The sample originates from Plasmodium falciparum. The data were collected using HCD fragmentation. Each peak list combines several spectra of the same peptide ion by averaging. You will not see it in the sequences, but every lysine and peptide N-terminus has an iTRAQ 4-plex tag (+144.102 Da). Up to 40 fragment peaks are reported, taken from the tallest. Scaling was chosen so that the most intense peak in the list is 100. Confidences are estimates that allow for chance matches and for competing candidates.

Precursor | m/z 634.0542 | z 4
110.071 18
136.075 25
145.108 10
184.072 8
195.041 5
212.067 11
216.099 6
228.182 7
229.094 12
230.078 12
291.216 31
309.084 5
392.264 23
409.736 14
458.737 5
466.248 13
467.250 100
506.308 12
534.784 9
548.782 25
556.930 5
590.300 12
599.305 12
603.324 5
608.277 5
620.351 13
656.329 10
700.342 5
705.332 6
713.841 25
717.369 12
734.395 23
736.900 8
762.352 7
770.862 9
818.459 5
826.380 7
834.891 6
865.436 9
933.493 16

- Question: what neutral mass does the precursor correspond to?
  2532.188 Da, calculated as (m/z − 1.00728) × 4.

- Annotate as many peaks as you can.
  291.216 → y1
392.264 → y2
506.308 → y3
620.351 → y4
734.395 → y5
865.436 → y6
818.459 → b5
409.736 → b5++
933.493 → b6
467.250 → b6++
548.782 → b7++
599.305 → b8++
656.329 → b9++
713.841 → b10++
770.862 → b11++
834.891 → b12++
603.324 → y4-NH3
717.369 → y5-NH3
458.737 → b6-NH3++
590.300 → b8-H2O++
705.332 → b10-NH3++
762.352 → b11-NH3++
826.380 → b12-NH3++
216.099 → int TN
229.094 → int NN
230.078 → int ND
136.075 → Imm-Y
145.108 → tag ion

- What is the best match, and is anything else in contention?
  KESANDYTNDNQMNNNTK - 0.99

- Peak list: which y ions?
  y1, y2, y3, y4, y5 and y6.

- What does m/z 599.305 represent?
  The ion b8++ accounts for m/z 599.305: the first 8 residues (KESANDYT), charge 2+.

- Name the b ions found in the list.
  b5, b6, b7, b8, b9, b10, b11 and b12.